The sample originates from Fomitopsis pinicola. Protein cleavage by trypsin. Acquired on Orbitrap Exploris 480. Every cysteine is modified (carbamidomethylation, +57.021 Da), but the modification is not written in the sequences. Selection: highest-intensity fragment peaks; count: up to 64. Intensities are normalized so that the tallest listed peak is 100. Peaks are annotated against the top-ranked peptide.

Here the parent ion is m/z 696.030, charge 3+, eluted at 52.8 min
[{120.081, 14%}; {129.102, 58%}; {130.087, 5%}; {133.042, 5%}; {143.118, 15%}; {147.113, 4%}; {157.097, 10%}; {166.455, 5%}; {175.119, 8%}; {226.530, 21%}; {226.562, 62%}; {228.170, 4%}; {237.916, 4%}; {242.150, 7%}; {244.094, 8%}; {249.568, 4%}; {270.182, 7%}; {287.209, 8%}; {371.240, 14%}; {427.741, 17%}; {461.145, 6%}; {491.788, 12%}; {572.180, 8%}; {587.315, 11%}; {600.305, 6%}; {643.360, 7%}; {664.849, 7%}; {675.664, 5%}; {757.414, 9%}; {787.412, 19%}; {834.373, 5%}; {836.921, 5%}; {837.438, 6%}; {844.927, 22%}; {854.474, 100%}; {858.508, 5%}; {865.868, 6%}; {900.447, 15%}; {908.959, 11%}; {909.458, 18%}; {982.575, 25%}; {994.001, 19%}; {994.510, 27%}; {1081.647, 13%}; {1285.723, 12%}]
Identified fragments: 120.081 [imm F]; 129.102 [a(2)]; 133.042 [imm C(cam)]; 157.097 [b(2)]; 175.119 [y(1)]; 228.170 [internal-VK]; 242.150 [internal-LQ]; 244.094 [internal-QD]; 270.182 [b(3)]; 371.240 [y(3)]; 427.741 [y(8)²⁺]; 461.145 [internal-DCQG]; 491.788 [y(9)²⁺]; 587.315 [y(5)]; 643.360 [y(12)²⁺]; 757.414 [y(7)]; 787.412 [y(14)²⁺]; 837.438 [y(8)-NH3]; 844.927 [y(15)²⁺]; 854.474 [y(8)]; 900.447 [y(16)-NH3²⁺]; 908.959 [y(16)²⁺]; 909.458 [y(16)²⁺+i]; 982.575 [y(9)]; 994.001 [y(18)²⁺]; 994.510 [y(18)²⁺+i]; 1081.647 [y(10)]; 1285.723 [y(12)]
Likeliest peptide: VGLQDCQGFVKPGISEPVR - 99%
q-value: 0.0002